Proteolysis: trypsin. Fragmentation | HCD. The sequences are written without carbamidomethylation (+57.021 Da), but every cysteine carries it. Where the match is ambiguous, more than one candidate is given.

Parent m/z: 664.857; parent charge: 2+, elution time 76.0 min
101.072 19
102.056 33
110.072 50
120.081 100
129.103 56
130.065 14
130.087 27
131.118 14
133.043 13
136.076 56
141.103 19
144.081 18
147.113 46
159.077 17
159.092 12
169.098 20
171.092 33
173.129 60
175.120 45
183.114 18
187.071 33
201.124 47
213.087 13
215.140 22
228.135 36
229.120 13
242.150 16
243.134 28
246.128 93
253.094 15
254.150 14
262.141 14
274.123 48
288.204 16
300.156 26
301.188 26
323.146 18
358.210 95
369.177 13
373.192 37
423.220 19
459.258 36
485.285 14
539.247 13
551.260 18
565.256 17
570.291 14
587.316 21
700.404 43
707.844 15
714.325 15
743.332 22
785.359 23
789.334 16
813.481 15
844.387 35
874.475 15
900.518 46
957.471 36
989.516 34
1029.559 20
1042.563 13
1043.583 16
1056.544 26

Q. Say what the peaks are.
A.
147.113  y1
358.210  y4
459.258  y5
587.316  y6
700.404  y7
813.481  y8
900.518  y9
1029.559  y10
187.071  b2
300.156  b3
129.103  y1-H2O
130.087  y1-NH3
570.291  y6-NH3
159.077  a2
101.072  imm(Q)
102.056  imm(E)

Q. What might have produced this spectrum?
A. ADLESLLQTPGGK
Match probability: 0.99
Could also be: none

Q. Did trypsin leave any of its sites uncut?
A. None present.